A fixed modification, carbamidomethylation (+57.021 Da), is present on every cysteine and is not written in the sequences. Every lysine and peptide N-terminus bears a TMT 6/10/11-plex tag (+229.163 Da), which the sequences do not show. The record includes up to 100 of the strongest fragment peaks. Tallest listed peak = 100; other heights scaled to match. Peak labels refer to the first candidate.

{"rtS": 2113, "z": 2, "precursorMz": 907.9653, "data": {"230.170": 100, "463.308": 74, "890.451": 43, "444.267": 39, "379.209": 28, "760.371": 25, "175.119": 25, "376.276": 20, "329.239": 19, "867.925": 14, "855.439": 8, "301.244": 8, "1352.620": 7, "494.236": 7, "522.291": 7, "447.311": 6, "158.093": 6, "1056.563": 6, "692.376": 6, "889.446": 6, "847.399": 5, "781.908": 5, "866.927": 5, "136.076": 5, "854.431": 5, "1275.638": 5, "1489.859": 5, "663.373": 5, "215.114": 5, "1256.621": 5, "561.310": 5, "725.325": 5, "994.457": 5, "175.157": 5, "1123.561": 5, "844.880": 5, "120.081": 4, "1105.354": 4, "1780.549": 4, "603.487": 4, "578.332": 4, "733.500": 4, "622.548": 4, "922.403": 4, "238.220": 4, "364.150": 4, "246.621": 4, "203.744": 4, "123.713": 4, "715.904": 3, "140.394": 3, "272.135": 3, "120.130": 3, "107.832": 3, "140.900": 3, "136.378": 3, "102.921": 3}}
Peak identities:
y1 +K	376.276
y2 +S	463.308
y3 +D	578.332
y5 +GG	692.376
y6 +Y	855.439
b1 +V	329.239
b2 +D	444.267
b5 +SND	760.371
b6 +S	847.399
b8 +LY	1123.561
b11 +GGD	1352.620
y3-NH3	561.310
a1	301.244
immonium Y	136.076
tag ion	230.170
Plausible peptides:
  VDSNDSLYGGDSK [near certain, 99%]
Calculated monoisotopic mass: 1813.9100 Da; Mass error: +3.3 ppm; Matched intensity: 54%; Bond coverage: 9 of 12; Protein match: VPS35 endosomal protein-sorting factor-like (Vps35l, Q8BWQ6); Residues: 843-855; Organism: Mus musculus; Measured neutral mass: 1813.916 Da; Order taken from the database: S3-D5

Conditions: The specimen is from Mus musculus. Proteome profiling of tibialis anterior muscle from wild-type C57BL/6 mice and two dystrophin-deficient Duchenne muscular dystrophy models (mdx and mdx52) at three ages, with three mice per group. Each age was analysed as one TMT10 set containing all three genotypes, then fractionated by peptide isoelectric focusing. The sample: strain: C57BL/6 background; material: tibialis anterior muscle; health: mixed: healthy and Duchenne muscular dystrophy models; time: 80 weeks of age; multiplexed genotypes: wild type, mdx, mdx52 (3 mice each); fraction: IEF fraction 07. Digestion protease: trypsin. Recorded with HCD fragmentation (instrument: Q Exactive).